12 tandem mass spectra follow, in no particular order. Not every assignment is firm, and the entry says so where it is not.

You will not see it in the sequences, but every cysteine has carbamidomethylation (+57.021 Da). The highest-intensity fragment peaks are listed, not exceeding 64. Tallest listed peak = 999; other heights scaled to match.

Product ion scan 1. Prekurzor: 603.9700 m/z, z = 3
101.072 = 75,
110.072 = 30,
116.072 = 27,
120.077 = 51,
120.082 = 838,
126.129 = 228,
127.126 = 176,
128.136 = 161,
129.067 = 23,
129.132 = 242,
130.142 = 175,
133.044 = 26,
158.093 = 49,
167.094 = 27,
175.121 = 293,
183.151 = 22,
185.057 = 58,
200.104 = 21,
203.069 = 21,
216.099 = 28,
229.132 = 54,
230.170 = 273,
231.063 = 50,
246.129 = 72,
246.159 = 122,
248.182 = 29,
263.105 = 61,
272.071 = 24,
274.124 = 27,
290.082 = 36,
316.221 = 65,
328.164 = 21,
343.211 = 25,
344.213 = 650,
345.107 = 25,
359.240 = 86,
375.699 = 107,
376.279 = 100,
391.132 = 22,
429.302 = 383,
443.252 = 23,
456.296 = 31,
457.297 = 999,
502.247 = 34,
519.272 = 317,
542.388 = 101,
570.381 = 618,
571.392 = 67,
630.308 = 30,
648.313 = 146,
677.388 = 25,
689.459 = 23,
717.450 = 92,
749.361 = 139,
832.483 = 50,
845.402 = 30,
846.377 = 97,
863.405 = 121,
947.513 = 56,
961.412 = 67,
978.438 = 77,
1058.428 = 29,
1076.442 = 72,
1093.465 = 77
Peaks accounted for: 120.082: imm(F), 133.044: imm(C(cam)), 158.093: y1-NH3, 175.121: y1, 229.132: y2-NH3, 246.159: y2, 359.240: y3, 391.132: internal-TEC, 502.247: y4-NH3, 519.272: y4, 630.308: y5-H2O, 648.313: y5, 749.361: y6, 845.402: y7-H2O, 846.377: y7-NH3, 863.405: y7, 961.412: y8-NH3, 978.438: y8
Possible sequences:
  TKNLLFNDNTECLAR isolated at M+1 (prob. 0.50)
  TKNLLFN[+0.9840]DNTECLAR (prob. 0.40)
A deamidated peptide is hard to tell from a heavier isotope of the unmodified one.
Protein match: Lactotransferrin (LTF, P02788)
Protein's organism: Homo sapiens
Observed mass: 1808.888 Da (M+1 peak)

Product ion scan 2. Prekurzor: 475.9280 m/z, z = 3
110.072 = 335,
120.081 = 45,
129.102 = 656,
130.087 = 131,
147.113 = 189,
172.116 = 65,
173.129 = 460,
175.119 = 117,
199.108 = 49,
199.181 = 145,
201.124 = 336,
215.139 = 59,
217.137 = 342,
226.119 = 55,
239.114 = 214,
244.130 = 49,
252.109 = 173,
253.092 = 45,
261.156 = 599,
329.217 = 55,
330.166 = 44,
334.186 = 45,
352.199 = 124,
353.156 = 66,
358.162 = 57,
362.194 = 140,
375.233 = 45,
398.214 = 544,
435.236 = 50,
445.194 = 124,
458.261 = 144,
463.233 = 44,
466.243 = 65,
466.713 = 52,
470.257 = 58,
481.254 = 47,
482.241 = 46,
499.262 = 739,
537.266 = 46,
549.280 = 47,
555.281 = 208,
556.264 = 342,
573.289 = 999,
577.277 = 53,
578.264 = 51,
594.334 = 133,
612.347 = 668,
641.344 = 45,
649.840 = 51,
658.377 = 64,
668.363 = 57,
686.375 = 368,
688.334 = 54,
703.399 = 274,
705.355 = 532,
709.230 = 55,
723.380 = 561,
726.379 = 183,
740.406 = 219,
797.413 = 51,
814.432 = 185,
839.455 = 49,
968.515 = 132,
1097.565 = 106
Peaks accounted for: 110.072: imm(H), 129.102: y1-H2O, 130.087: y1-NH3, 147.113: y1, 173.129: internal-SL-CO, 199.108: b2-NH3, 201.124: internal-SL, 215.139: internal-LT, 239.114: internal-TH, 244.130: y2-NH3, 252.109: internal-HN, 261.156: y2, 329.217: b3, 330.166: internal-SLE, 334.186: internal-LTH-H2O, 352.199: internal-LTH, 353.156: internal-THN, 358.162: internal-LED, 362.194: y6-NH3++, 398.214: y3, 445.194: internal-SLED, 458.261: b4, 466.243: internal-LTHN, 470.257: precursor-NH3+++, 481.254: y4-H2O, 482.241: y4-NH3, 499.262: y4, 549.280: y9++, 555.281: b5-H2O, 556.264: b5-NH3, 573.289: b5, 594.334: y5-H2O, 612.347: y5, 658.377: a6, 668.363: b6-H2O, 686.375: b6, 723.380: y6-NH3, 740.406: y6, 814.432: b7, 968.515: y8, 1097.565: y9
Possible sequences:
  KSLEDLQLTHNK (prob. 0.99)
Mods: none
Protein match: Lumican (LUM, P51884)
Protein's organism: Homo sapiens
Observed mass: 1424.762 Da
Order not fixed by the main ion series: K1-L3

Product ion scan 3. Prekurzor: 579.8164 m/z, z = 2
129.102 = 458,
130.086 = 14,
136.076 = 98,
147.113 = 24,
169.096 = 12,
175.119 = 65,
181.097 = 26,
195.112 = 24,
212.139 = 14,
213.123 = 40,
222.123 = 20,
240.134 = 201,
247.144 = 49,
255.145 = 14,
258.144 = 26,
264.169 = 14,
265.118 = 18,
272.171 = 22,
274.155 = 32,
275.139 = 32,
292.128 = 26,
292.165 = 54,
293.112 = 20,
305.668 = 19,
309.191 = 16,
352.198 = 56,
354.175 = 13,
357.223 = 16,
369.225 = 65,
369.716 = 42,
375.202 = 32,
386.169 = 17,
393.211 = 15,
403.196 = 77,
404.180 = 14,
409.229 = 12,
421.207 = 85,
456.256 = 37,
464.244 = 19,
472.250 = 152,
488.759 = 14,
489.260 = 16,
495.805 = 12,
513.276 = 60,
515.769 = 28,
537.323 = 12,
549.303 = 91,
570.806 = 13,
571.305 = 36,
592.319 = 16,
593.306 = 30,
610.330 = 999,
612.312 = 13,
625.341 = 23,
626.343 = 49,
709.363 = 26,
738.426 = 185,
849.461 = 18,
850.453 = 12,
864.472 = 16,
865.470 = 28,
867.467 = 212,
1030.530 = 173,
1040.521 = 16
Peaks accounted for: 136.076: imm(Y), 175.119: y1, 195.112: internal-PP, 240.134: internal-EK-H2O, 255.145: y2-NH3, 258.144: internal-EK, 264.169: a2, 265.118: internal-YE-CO, 272.171: y2, 274.155: b2-H2O, 275.139: b2-NH3, 292.165: b2, 293.112: internal-YE, 305.668: y6++, 369.225: y3, 369.716: y7++, 393.211: a3, 403.196: b3-H2O, 404.180: b3-NH3, 421.207: b3, 456.256: y4, 513.276: y5, 515.769: y9++, 549.303: b4, 570.806: precursor-H2O++, 571.305: precursor-NH3++, 592.319: y6-H2O, 593.306: y6-NH3, 610.330: y6, 738.426: y7, 849.461: y8-H2O, 867.467: y8, 1030.530: y9
Possible sequences:
  KYEKPGSPPR (prob. 0.99)
Mods: none
Protein match: Fibronectin (FN1, P02751)
Protein's organism: Homo sapiens
Observed mass: 1157.618 Da
Order not fixed by the main ion series: none

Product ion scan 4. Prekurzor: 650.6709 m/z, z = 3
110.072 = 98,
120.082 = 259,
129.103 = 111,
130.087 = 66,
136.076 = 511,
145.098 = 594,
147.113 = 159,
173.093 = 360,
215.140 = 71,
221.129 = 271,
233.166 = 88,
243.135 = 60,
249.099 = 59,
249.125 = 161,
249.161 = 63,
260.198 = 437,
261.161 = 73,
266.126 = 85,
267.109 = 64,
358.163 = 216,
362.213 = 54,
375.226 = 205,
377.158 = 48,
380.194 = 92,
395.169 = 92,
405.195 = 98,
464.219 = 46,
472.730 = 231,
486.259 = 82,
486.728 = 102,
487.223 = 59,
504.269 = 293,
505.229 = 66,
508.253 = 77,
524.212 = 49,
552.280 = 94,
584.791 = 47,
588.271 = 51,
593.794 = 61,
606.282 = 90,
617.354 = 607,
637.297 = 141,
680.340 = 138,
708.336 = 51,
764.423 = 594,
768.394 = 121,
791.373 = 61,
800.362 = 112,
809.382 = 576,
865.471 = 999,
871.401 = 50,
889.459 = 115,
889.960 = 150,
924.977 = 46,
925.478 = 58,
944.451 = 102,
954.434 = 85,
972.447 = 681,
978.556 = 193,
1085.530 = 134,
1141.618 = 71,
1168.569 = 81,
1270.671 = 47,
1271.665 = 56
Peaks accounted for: 110.072: imm(H), 120.082: imm(F), 129.103: y1-H2O, 130.087: y1-NH3, 136.076: imm(Y), 145.098: a2, 147.113: y1, 173.093: b2, 215.140: internal-IT, 221.129: internal-TF-CO, 233.166: internal-FL-CO, 243.135: internal-LE, 249.099: internal-EH-H2O, 249.125: internal-TF, 260.198: y2, 261.161: internal-FL, 266.126: internal-HQ, 267.109: internal-EH, 358.163: internal-LED, 375.226: y3, 377.158: internal-EHQ-H2O, 380.194: internal-LEH, 395.169: internal-EHQ, 405.195: b7++, 486.259: y4-H2O, 486.728: b8++, 504.269: y4, 505.229: internal-FLED, 508.253: internal-LEHQ, 524.212: internal-EHQE, 552.280: b5, 584.791: b10-H2O++, 593.794: b10++, 617.354: y5, 680.340: b6, 764.423: y6, 768.394: y12++, 791.373: b7-H2O, 809.382: b7, 865.471: y7, 889.459: y14++, 889.960: y14++ 13C, 924.977: y15++, 925.478: y15++ 13C, 944.451: a8, 954.434: b8-H2O, 972.447: b8, 978.556: y8, 1085.530: b9, 1141.618: y9, 1168.569: b10-H2O, 1270.671: y10, 1271.665: y10 13C
Possible sequences:
  TALEHQEYITFLEDLK (prob. 0.99)
Mods: none
Protein match: Complement component 1 Q subcomponent-binding protein, mitochondrial (C1QBP, Q07021)
Protein's organism: Homo sapiens
Observed mass: 1948.991 Da
Order not fixed by the main ion series: L3-E4

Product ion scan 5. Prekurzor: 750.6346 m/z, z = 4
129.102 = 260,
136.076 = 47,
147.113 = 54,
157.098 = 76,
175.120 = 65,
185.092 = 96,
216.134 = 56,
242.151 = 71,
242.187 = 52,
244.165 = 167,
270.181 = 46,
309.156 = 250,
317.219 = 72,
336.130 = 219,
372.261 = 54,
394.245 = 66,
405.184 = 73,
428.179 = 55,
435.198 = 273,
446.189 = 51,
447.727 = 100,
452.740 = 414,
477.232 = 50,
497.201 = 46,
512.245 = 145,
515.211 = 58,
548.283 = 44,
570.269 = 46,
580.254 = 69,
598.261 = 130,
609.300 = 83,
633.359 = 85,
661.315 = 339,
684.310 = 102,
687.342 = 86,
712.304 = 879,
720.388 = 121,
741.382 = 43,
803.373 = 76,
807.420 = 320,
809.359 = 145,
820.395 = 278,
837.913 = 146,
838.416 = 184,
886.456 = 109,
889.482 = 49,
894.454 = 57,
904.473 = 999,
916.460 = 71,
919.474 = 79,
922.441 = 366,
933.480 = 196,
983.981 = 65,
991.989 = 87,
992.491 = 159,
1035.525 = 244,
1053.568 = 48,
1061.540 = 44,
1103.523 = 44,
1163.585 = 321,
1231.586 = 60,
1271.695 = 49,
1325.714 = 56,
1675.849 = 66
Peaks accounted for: 157.098: y3-H2O++, 185.092: a2, 216.134: y2-H2O, 242.151: internal-LQ, 309.156: internal-NPP, 405.184: b7++, 446.189: internal-PSSSS, 452.740: y9++, 512.245: internal-PGKDN, 570.269: a5, 580.254: b5-H2O, 598.261: b5, 609.300: internal-PGKDNP, 633.359: y6, 684.310: a6, 712.304: b6, 720.388: y7, 807.420: y8, 809.359: b7, 837.913: b15++, 838.416: b15++ 13C, 904.473: y9, 922.441: b8, 991.989: b18++, 992.491: b18++ 13C, 1035.525: b9, 1163.585: b10, 1325.714: y13
Possible sequences:
  [-17.0265]-QTFTHNPLLQPGKDNPPNIPSSSSKPKS (prob. 0.90)
Mods: cyclisation to pyroglutamate on the N-terminus
Protein match: Mitochondrial inner membrane protein OXA1L (OXA1L, Q15070)
Protein's organism: Homo sapiens
Observed mass: 2998.509 Da
Order not fixed by the main ion series: Q1-H5, P11-N15, P16-N18, S23-S28

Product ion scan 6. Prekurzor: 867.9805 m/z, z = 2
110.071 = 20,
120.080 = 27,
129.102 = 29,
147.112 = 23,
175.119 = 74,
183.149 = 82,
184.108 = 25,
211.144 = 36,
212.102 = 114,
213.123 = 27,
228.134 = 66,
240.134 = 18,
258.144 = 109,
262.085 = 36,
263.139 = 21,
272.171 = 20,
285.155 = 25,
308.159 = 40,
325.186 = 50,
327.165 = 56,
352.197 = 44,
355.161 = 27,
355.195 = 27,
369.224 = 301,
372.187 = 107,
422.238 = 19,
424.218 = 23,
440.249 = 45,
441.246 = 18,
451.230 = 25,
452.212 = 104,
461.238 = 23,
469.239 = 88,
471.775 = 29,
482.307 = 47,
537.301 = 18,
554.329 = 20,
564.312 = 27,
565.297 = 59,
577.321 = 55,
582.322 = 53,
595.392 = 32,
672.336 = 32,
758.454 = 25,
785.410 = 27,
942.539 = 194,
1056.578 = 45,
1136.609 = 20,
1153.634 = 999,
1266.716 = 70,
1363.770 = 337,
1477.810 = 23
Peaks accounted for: 175.119: y1, 183.149: internal-PL-CO, 184.108: internal-NP-CO, 211.144: internal-PL, 212.102: internal-NP, 228.134: internal-LN, 240.134: b3-H2O, 258.144: b3, 272.171: y2, 285.155: internal-GLN, 325.186: internal-LNP, 352.197: y3-NH3, 355.161: b4-NH3, 369.224: y3, 372.187: b4, 422.238: internal-NPLP, 441.246: a5, 451.230: b5-H2O, 452.212: b5-NH3, 461.238: internal-PSYL, 469.239: b5, 471.775: y8++, 482.307: y4, 554.329: a6, 564.312: b6-H2O, 565.297: b6-NH3, 577.321: y10++, 582.322: b6, 595.392: y5, 672.336: internal-PNPSYL, 758.454: y6, 942.539: y8, 1056.578: y9, 1136.609: y10-NH3, 1153.634: y10, 1266.716: y11, 1363.770: y12, 1477.810: y13
Possible sequences:
  SGLNPLPNPSYLLPPR (prob. 0.99)
Mods: none
Protein match: Alpha-internexin (INA, Q16352)
Protein's organism: Homo sapiens
Observed mass: 1733.946 Da
Order not fixed by the main ion series: S1-L3, P9-S10

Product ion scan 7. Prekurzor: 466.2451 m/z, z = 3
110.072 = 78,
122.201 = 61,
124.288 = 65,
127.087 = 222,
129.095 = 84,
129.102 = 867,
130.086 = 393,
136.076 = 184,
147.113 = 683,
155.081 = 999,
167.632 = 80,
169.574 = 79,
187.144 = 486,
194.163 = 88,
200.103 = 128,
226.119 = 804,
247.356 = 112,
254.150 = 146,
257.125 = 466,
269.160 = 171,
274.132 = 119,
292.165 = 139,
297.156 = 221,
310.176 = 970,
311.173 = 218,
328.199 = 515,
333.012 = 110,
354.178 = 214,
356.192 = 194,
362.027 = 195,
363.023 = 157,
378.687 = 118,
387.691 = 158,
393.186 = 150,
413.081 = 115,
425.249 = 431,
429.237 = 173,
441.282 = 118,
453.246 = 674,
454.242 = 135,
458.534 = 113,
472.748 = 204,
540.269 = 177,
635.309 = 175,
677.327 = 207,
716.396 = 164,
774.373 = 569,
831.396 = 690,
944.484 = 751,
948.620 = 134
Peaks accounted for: 110.072: imm(H), 127.087: a2, 129.102: y1-H2O, 130.086: y1-NH3, 136.076: imm(Y), 147.113: y1, 155.081: b2, 200.103: internal-GAA, 226.119: b3, 257.125: internal-GAAG, 269.160: a4, 292.165: y2-H2O, 297.156: b4, 310.176: y2, 354.178: b5, 378.687: y6-H2O++, 387.691: y6++, 393.186: internal-GPHT, 425.249: a6, 429.237: b10++, 453.246: b6, 472.748: y8++, 540.269: y4, 677.327: y5, 774.373: y6, 831.396: y7, 944.484: y8
Possible sequences:
  PGAAGVLGPHTEYK (prob. 0.99)
Mods: none
Protein match: Thiamine-triphosphatase (THTPA, Q9BU02)
Protein's organism: Homo sapiens
Observed mass: 1395.713 Da
Order not fixed by the main ion series: P1-G2, T11-E12

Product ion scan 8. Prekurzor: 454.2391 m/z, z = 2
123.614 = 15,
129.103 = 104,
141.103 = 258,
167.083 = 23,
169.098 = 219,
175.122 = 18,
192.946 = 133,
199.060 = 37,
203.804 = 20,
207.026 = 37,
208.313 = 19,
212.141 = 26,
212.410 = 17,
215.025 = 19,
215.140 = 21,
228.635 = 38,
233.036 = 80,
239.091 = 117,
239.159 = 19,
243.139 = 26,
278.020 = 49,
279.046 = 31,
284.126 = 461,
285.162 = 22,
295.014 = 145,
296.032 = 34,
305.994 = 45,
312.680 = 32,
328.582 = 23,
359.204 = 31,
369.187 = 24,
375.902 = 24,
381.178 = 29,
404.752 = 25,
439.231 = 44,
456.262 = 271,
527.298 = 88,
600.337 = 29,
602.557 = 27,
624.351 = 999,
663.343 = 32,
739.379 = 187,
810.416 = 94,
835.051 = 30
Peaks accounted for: 141.103: a2, 169.098: b2, 175.122: y1, 228.635: y4++, 284.126: b3, 312.680: y6++, 359.204: y3, 381.178: b4, 439.231: y4-NH3, 456.262: y4, 527.298: y5, 624.351: y6, 739.379: y7, 810.416: y8
Possible sequences:
  PADPAPPSR (prob. 0.99)
Mods: none
Protein match: Protein phosphatase Slingshot homolog 1 (SSH1, Q8WYL5)
Protein's organism: Homo sapiens
Observed mass: 906.464 Da
Order not fixed by the main ion series: P7-S8

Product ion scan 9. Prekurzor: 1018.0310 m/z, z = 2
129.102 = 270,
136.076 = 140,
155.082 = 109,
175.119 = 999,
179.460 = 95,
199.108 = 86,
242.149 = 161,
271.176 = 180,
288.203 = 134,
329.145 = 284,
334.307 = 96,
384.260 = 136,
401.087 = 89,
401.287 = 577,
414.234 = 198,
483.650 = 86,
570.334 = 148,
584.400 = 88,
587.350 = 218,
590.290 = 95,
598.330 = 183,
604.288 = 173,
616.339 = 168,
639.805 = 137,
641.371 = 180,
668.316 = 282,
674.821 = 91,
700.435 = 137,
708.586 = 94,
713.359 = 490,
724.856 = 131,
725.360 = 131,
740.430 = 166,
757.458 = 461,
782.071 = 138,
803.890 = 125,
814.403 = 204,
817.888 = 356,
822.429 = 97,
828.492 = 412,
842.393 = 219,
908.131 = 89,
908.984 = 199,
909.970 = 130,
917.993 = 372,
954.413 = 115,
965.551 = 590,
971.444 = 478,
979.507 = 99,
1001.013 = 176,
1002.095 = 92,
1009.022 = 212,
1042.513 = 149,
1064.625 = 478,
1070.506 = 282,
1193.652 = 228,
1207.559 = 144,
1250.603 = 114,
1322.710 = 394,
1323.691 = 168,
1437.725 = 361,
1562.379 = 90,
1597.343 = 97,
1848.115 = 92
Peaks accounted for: 175.119: y1, 242.149: internal-QL, 271.176: y2-NH3, 288.203: y2, 329.145: b3, 384.260: y3-NH3, 401.287: y3, 570.334: y5-NH3, 587.350: y5, 598.330: b5, 604.288: b10++, 639.805: b11++, 668.316: b12++, 700.435: y6, 713.359: b6, 724.856: b13++, 725.360: b13++ 13C, 740.430: y7-NH3, 757.458: y7, 814.403: a7, 817.888: b15++, 828.492: y8, 842.393: b7, 908.984: y16-H2O++, 917.993: y16++, 954.413: b8-NH3, 965.551: y9, 971.444: b8, 1009.022: precursor-H2O++, 1042.513: a9, 1064.625: y10, 1070.506: b9, 1193.652: y11, 1207.559: b10, 1322.710: y12, 1437.725: y13
Possible sequences:
  AEQLRDEEVHAGLGELLR (prob. 0.99)
Mods: none
Protein match: Serpin H1 (SERPINH1, P50454)
Protein's organism: Homo sapiens
Observed mass: 2034.047 Da
Order not fixed by the main ion series: A1-E2, L4-R5, G14-E15

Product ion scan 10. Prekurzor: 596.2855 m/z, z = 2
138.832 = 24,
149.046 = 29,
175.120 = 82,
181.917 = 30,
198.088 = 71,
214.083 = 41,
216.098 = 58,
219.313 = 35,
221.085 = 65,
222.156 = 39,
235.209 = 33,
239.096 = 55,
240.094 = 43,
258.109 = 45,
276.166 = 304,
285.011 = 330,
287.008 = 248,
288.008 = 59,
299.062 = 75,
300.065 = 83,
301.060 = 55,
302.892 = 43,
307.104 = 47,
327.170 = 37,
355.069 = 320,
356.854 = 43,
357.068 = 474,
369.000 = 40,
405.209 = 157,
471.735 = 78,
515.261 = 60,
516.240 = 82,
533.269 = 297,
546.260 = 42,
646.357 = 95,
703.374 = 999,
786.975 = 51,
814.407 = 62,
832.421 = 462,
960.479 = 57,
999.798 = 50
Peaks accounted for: 175.120: y1, 198.088: internal-SQ-H2O, 214.083: b3-H2O, 216.098: internal-SQ, 258.109: internal-QE, 276.166: y2, 405.209: y3, 471.735: y8-H2O++, 515.261: y4-H2O, 516.240: y4-NH3, 533.269: y4, 646.357: y5, 703.374: y6, 814.407: y7-H2O, 832.421: y7, 960.479: y8
Possible sequences:
  GSSQEGLQETR (prob. 0.99)
Mods: none
Protein match: Ubiquitin carboxyl-terminal hydrolase MINDY-2 (MINDY2, Q8NBR6)
Protein's organism: Homo sapiens
Observed mass: 1190.556 Da
Order not fixed by the main ion series: G1-S3

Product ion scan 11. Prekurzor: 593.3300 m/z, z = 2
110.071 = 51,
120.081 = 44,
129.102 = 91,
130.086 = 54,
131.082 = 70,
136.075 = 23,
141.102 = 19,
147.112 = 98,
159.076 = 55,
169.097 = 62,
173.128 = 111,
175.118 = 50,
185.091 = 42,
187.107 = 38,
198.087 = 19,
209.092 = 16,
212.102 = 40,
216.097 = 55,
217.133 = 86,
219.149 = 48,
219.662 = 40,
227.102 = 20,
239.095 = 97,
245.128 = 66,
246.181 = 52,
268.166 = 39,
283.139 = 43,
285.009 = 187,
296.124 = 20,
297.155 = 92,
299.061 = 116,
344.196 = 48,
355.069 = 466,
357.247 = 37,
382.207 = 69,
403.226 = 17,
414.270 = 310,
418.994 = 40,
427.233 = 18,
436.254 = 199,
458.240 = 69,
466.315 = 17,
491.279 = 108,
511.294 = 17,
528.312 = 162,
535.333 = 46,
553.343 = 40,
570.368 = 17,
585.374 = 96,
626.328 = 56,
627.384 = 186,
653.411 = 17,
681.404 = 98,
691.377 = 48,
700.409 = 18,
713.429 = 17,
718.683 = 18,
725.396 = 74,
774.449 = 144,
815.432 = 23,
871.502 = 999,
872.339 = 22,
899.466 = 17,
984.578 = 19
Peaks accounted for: 120.081: imm(F), 129.102: y1-H2O, 130.086: y1-NH3, 147.112: y1, 169.097: b2-H2O, 187.107: b2, 198.087: internal-SQ-H2O, 212.102: internal-NP, 216.097: internal-SQ, 217.133: internal-PF-CO, 245.128: internal-PF, 246.181: y2, 268.166: internal-PAV, 283.139: internal-NPA, 297.155: b3-H2O, 344.196: internal-PFV, 382.207: internal-VNPA, 414.270: y4, 436.254: y8++, 458.240: internal-PFVN, 528.312: y5, 626.328: internal-PFVNPA, 627.384: y6, 774.449: y7, 871.502: y8
Possible sequences:
  VSQPFVNPAVK (prob. 0.90)
Mods: none
Protein match: Uncharacterized protein C1orf87 (C1orf87, Q8N0U7)
Protein's organism: Homo sapiens
Observed mass: 1184.645 Da
Order not fixed by the main ion series: V1-S2, P8-A9

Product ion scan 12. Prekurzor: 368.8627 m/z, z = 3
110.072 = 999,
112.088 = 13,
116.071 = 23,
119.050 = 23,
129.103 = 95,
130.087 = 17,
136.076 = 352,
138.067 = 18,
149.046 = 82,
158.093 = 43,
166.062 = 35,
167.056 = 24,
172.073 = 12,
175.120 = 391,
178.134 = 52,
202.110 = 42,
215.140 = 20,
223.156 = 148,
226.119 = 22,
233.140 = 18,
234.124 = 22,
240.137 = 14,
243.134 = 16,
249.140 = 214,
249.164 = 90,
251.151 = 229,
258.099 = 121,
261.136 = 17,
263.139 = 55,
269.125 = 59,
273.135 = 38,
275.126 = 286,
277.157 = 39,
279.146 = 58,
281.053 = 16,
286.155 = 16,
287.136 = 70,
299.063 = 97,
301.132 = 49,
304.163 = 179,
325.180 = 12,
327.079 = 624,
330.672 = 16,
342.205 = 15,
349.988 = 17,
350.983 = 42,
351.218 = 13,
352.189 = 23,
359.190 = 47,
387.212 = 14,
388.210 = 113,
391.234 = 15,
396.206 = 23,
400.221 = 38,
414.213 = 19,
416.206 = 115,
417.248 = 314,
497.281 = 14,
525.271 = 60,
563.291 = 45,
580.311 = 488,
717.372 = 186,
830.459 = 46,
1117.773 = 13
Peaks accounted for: 110.072: imm(H), 112.088: imm(R-NH3), 136.076: imm(Y), 138.067: b2++, 158.093: y1-NH3, 175.120: y1, 215.140: internal-IE-CO, 223.156: internal-HL-CO, 243.134: internal-IE, 251.151: internal-HL, 263.139: b4++, 273.135: internal-HY-CO, 275.126: b2, 277.157: internal-YI, 286.155: y2-H2O, 287.136: y2-NH3, 301.132: internal-HY, 304.163: y2, 359.190: y5++, 388.210: b3, 400.221: y3-NH3, 414.213: internal-LHY, 417.248: y3, 525.271: b4, 563.291: y4-NH3, 580.311: y4, 717.372: y5, 830.459: y6
Possible sequences:
  HHLHYIER (prob. 0.99)
Mods: none
Protein match: Small ribosomal subunit protein uS5m (MRPS5, P82675)
Protein's organism: Homo sapiens
Observed mass: 1103.566 Da
Order not fixed by the main ion series: none

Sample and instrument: Sample organism: Homo sapiens. Fragmented by HCD.